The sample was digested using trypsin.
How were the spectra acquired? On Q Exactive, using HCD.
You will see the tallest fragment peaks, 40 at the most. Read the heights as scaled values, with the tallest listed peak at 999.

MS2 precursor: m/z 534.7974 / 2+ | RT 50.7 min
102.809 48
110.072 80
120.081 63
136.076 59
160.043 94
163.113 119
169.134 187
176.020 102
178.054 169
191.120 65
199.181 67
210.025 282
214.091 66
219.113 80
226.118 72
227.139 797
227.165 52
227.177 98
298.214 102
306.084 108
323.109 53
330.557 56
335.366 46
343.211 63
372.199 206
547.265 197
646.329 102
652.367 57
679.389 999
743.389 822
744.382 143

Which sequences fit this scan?
(+42.01)-ALVPVGM(+15.99)APR - very high

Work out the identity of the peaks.
227.139 b2
298.214 a3
343.211 y3
372.199 y7^2+
547.265 y5
646.329 y6
679.389 y7-CH4SO
743.389 y7

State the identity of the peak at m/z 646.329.
At m/z 646.329 the ion is y6, which denotes the last 6 residues (VGMAPR), charge 1+.

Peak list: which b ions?
b2.